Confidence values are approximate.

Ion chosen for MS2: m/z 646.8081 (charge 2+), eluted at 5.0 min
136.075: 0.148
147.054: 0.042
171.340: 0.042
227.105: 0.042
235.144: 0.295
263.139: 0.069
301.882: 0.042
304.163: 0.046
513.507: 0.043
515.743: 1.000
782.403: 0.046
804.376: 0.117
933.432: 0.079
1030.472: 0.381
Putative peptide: YVPEDQKEER, fairly confident
Formula: C55H85N15O21
Calculated monoisotopic mass: 1291.6044 Da
Matched intensity: 91%
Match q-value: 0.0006
Interpreted peaks:
m/z 304.163: y_2+
m/z 804.376: y_6+
m/z 933.432: y_7+
m/z 1030.472: y_8+
m/z 515.743: y_8++
m/z 263.139: b_2+
m/z 235.144: a_2+
m/z 227.105: int. PE
m/z 136.075: imm Y

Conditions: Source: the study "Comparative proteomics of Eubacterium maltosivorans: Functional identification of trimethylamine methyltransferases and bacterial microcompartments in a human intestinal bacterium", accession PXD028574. Organism(s): Eubacterium maltosivorans. Sample conditions: material: cells; medium: basal medium with 2.5 g/L peptone and 2.5 g/L yeast extract; treatment: carnitine; dose: 20 mM; time: late exponential phase. Proteolytic enzyme: trypsin. Fragmentation by HCD; spectra measured on Orbitrap Exploris 480.